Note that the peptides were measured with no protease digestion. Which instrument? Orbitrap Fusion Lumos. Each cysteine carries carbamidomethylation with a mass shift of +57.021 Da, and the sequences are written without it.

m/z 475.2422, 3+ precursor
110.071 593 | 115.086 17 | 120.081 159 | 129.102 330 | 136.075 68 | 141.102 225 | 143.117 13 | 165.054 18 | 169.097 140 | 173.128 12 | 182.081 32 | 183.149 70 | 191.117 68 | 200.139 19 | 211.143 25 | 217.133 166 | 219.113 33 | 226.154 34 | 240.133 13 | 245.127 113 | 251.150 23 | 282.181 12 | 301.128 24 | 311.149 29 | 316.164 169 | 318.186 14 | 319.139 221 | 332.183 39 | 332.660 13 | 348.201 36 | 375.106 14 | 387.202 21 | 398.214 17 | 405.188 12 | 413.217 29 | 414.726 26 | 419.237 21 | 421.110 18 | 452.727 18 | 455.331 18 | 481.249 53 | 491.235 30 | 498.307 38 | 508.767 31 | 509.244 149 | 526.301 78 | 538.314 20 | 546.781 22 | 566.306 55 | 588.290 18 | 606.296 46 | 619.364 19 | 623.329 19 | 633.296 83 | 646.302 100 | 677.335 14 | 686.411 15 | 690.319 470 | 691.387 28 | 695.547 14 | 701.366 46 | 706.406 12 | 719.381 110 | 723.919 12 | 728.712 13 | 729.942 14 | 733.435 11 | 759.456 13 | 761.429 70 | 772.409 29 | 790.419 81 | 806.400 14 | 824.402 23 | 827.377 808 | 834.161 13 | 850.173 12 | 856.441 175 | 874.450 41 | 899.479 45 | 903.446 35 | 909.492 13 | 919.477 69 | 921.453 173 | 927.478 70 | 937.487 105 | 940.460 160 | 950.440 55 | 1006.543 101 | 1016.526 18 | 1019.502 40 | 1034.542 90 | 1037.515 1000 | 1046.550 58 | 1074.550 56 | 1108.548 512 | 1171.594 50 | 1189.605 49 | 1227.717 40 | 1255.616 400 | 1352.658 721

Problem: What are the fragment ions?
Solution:
182.081 y1
319.139 y2
633.296 y6
690.319 y7
827.377 y8
940.460 y9
1037.515 y10
1108.548 y11
1255.616 y12
1352.658 y13
169.097 b2
316.164 b3
387.202 b4
301.128 y2-H2O
405.188 y8-H2O++
1019.502 y10-H2O
141.102 a2
183.149 internal-PL-CO
191.117 internal-FA-CO
211.143 internal-PL
217.133 internal-PF-CO
219.113 internal-FA
245.127 internal-PF
251.150 internal-LH
282.181 internal-APL
348.201 internal-PLH
413.217 internal-PFAP
419.237 internal-APLH
526.301 internal-PFAPL
110.071 imm H
120.081 imm F
136.075 imm Y

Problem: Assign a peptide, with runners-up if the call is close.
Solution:
* APFAPLHGGGSLHY (99%)

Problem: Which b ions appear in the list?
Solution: b2, b3 and b4.

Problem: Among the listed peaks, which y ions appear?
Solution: y1, y2, y6, y7, y8, y9, y10, y11, y12 and y13.

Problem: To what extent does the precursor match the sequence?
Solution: Error in ppm: +0.2 (calculated m/z 475.2421).